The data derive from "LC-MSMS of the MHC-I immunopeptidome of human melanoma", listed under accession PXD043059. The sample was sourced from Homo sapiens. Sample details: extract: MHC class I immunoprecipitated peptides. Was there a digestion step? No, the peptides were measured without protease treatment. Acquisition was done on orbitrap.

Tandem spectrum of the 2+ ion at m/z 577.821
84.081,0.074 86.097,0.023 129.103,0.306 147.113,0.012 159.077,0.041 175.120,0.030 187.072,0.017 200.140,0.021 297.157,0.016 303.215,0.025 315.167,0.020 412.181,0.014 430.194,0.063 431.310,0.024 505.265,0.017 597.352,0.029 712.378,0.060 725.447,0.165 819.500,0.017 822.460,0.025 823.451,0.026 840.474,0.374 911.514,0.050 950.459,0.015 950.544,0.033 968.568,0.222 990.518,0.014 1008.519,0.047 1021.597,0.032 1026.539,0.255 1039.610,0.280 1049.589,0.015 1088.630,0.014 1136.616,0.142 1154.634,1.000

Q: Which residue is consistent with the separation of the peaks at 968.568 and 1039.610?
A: Here the gap is 71.042, a match for alanine (A) with its residue mass of 71.037.

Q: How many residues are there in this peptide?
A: Its length is 9 residues.

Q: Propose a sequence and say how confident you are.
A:
- DAKDFFKRK (confident)

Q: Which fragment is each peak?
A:
ion	m/z
immonium K-NH3	84.081
y1-H2O+	129.103
y1+	147.113
a2+	159.077
b2+	187.072
internal AK	200.140
b3-H2O+	297.157
y2+	303.215
b3+	315.167
b4-H2O+	412.181
b4+	430.194
y3+	431.310
y5+	725.447
y6-H2O+	822.460
y6-NH3+	823.451
y6+	840.474
y7+	968.568
b8-H2O+	990.518
b8+	1008.519
y8-H2O+	1021.597
y8+	1039.610
precursor+	1154.634

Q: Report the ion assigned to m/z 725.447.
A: The peak at m/z 725.447 is y5+: the last 5 residues (FFKRK), charge 1+.